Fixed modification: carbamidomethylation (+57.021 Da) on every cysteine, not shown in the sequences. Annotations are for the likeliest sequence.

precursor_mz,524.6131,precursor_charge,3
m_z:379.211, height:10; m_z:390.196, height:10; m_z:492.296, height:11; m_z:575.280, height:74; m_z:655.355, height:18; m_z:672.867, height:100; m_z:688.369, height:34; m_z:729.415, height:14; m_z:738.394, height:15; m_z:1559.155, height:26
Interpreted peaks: 390.20 is y3, 575.28 is y5, 688.37 is y6, 379.21 is b4, 492.30 is b5, 655.36 is b6, 738.39 is b7-H2O
Possible identities: {"ALGHLYTQLGQNEK": "highly likely"}
Modified residues: none; Formula: C69H110N20O22; Intensity explained: 55%; Observed mass: 1570.817 Da

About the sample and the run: The sample derives from Arabidopsis thaliana. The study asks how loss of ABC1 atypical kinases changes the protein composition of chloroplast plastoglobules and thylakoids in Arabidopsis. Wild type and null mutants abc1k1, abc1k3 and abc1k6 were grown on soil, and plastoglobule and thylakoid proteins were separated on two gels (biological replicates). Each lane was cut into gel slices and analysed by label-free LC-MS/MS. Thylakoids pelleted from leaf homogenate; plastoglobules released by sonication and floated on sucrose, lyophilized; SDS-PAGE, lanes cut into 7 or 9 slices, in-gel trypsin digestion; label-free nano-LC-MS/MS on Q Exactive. Experimental condition: strain: Col-0; time: 2.5 weeks growth; medium: soil, 16 hour photoperiod. Digestion was done with trypsin. Instrument = Q Exactive.